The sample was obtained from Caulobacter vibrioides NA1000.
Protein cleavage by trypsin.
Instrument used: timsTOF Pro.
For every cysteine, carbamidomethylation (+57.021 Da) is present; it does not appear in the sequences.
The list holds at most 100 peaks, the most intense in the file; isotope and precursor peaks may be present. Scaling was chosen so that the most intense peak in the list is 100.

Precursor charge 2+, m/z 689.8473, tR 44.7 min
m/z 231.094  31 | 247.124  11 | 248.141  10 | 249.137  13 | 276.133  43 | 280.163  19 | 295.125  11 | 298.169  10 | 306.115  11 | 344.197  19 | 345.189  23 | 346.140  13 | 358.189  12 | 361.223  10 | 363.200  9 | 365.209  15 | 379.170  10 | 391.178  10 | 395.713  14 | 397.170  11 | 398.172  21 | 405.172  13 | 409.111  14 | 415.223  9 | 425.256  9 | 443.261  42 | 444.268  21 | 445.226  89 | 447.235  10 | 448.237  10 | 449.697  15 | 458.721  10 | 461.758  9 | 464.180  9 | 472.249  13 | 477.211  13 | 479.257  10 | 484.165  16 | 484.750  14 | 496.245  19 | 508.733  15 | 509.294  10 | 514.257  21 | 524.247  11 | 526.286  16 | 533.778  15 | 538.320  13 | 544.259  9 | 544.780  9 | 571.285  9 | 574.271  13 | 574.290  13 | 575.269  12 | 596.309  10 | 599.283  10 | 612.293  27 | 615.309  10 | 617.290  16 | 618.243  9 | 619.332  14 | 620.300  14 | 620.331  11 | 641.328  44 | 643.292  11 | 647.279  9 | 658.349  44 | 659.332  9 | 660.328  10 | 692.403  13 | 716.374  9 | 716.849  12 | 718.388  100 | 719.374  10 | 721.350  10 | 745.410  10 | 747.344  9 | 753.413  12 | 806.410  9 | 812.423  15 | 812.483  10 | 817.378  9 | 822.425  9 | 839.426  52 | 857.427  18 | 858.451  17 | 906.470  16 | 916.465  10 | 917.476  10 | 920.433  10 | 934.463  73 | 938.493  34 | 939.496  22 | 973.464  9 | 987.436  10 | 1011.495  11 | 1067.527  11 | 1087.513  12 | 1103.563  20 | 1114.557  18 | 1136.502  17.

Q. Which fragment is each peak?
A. y2 +VE = 247.12, y4 +PT = 445.23, y5 +E = 574.27, y10 = 1103.56, b2 +FQ = 276.13, b4 +PV = 472.25, b5 +F = 619.33, b6 +V = 718.39, b8 +SE = 934.46, y6-H2O = 643.29, b8-H2O = 916.47, b10-H2O = 1114.56, a2 = 248.14, a3 = 345.19, a8 = 906.47, internal PVF = 344.20, internal PVFV = 443.26, internal PVFV isotope = 444.27, b5 isotope = 620.33

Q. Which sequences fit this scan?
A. FQPVFVSEPTVE (prob. 0.99)

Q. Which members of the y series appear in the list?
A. y2, y4, y5 and y10.

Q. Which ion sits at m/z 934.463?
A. The signal at m/z 934.463 corresponds to b8, namely the first 8 residues (FQPVFVSE), charge 1+.